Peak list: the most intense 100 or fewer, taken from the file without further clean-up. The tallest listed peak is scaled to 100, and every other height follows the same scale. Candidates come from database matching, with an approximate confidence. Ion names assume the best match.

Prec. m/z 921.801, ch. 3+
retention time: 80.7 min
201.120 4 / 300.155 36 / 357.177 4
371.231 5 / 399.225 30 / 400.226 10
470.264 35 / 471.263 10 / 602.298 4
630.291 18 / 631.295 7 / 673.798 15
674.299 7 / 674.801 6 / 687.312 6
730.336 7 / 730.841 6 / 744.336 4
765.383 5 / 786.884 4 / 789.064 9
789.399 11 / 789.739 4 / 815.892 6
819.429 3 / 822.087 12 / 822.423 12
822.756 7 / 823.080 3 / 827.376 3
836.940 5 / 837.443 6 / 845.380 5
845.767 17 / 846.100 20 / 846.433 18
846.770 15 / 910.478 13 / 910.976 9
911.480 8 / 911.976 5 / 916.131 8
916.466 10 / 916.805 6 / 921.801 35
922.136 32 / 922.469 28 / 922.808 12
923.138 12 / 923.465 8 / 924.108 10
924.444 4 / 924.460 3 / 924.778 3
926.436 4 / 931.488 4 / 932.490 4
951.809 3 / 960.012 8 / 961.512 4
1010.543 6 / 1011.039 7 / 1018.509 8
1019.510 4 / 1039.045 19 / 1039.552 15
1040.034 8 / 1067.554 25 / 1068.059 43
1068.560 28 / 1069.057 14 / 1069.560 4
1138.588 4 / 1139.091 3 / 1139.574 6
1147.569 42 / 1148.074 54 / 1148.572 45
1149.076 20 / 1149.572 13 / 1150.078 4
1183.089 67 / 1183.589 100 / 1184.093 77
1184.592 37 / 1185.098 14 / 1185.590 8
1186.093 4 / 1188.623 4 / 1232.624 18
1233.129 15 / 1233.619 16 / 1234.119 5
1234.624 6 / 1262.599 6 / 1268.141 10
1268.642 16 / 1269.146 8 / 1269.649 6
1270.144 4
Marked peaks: 836.940: y15^2+, 910.478: y16^2+ +F, 960.012: y17^2+ +V, 1010.543: y18^2+ +T, 1039.045: y19^2+ +G, 1067.554: y20^2+ +G, 1147.569: y21^2+ +C[Carbamidomethyl], 1183.089: y22^2+ +A, 1232.624: y23^2+ +V, 822.087: y23^3+, 1268.141: y24^2+ +A, 845.767: y24^3+, 300.155: b3 +DIA, 399.225: b4 +V, 470.264: b5 +A, 630.291: b6 +C[Carbamidomethyl], 687.312: b7 +G, 744.336: b8 +G, 845.380: b9 +T, 827.376: b9-H2O, 926.436: b10-H2O, 201.120: a2, 371.231: a4, 602.298: a6, 916.131: precursor-NH3^3+, 921.801: precursor^3+, 400.226: b4 iso1, 471.263: b5 iso1, 631.295: b6 iso1, 822.423: y23^3+ iso1, 822.756: y23^3+ iso2, 837.443: y15^2+ iso1, 846.100: y24^3+ iso1, 846.433: y24^3+ iso2, 846.770: y24^3+ iso3, 910.976: y16^2+ iso1, 911.480: y16^2+ iso2, 911.976: y16^2+ iso3, 916.466: precursor-NH3^3+ iso1, 916.805: precursor-NH3^3+ iso2, 922.136: precursor^3+ iso1, 922.469: precursor^3+ iso2, 922.808: precursor^3+ iso3, 1011.039: y18^2+ iso1, 1039.552: y19^2+ iso1, 1068.059: y20^2+ iso1, 1068.560: y20^2+ iso2, 1069.057: y20^2+ iso3, 1148.074: y21^2+ iso1, 1148.572: y21^2+ iso2, 1149.076: y21^2+ iso3, 1183.589: y22^2+ iso1, 1184.093: y22^2+ iso2, 1184.592: y22^2+ iso3, 1233.129: y23^2+ iso1, 1268.642: y24^2+ iso1, 1269.146: y24^2+ iso2, 1269.649: y24^2+ iso3
Best hit: DIAVAC[Carbamidomethyl]GGTVFGDEANLNKLEEITVK
Conf.: 99%
Mods: carbamidomethylation on C6 | Elemental formula: C119H195N31O42S | Explained intensity: 81% | Measured neutral mass: 2762.381 Da | Residues the ladder does not order: D1-I2, G12-K26

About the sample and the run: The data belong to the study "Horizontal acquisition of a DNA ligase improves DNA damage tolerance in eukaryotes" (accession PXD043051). Taxon: Adineta vaga. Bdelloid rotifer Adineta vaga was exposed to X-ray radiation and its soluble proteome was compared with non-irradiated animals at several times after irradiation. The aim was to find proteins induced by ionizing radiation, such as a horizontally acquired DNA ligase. For digestion, trypsin was used. Tandem mass spectra were obtained on timsTOF Pro.